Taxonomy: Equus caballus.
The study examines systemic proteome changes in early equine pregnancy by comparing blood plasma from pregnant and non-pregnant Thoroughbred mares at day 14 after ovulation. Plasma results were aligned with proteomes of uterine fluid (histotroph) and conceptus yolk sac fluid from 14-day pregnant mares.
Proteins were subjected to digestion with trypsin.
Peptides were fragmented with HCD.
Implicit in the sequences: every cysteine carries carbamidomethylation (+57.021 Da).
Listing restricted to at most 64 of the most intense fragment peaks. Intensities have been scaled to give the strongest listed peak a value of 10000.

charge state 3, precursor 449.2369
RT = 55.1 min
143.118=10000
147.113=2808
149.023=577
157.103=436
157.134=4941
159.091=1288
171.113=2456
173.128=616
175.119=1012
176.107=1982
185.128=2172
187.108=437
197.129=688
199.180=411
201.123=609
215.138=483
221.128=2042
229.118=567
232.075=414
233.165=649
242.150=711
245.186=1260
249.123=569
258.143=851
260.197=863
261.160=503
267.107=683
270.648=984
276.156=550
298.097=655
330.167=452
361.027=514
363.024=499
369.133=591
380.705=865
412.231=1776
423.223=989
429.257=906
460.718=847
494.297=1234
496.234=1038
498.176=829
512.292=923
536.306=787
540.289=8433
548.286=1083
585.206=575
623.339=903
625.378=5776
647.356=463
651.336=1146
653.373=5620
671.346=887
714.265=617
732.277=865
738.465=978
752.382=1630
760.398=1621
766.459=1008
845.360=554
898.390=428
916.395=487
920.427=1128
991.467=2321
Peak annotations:
  147.113 y_1 +K
  260.197 y_2 +L
  494.297 y_4 +SF
  623.339 y_5 +E
  760.398 y_6 +H
  380.705 y_6 2+
  920.427 y_7 +C
  460.718 y_7 2+
  991.467 y_8 +A
  496.234 y_8 2+
  171.113 b_2 +GL
  242.150 b_3 +A
  143.118 a_2
  369.133 int ACH
  498.176 int ACHE
Rank 1: GLAIACHESFLK
Match probability: 0.99
Chemical formula: C60H96N16O17S; Theoretical neutral mass: 1344.6860 Da; Mass error: +2.1 ppm; Share of listed intensity explained: 31%; Cleavages seen: 9 of 11; Protein match: Protein S100 (S100A11, F7BND9); Position in protein: 86-97; Organism: Equus caballus; Cleavage: one end was not made by the enzyme